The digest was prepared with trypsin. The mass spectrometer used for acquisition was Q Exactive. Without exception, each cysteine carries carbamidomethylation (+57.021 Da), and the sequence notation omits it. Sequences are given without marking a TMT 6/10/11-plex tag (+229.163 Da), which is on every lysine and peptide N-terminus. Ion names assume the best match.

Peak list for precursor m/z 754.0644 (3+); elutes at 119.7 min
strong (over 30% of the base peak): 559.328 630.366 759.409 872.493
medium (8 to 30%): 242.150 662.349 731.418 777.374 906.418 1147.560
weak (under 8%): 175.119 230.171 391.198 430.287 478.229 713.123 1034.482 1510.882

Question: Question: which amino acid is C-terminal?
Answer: That is arginine (R).

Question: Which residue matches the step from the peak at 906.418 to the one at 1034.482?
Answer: The residue matching the gap of 128.064 is glutamine (Q), residue mass 128.059.

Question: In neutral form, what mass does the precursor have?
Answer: 2259.171 Da, found by subtracting 1.00728 from the m/z and multiplying the difference by 3.

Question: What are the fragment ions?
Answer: 175.12 -> y1 +R | 391.20 -> y3 +SE | 478.23 -> y4 +S | 662.35 -> y6 +LA | 777.37 -> y7 +D | 906.42 -> y8 +E | 1034.48 -> y9 +Q | 1147.56 -> y10 +L | 430.29 -> b2 +SL | 559.33 -> b3 +E | 630.37 -> b4 +A | 759.41 -> b5 +E | 872.49 -> b6 +I | 731.42 -> a5 | 242.15 -> internal-LQ | 230.17 -> whole tag

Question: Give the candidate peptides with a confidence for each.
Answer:
#1 SLEAEILQLQEDLASSER	0.99

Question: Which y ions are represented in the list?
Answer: y1, y3, y4, y6, y7, y8, y9 and y10.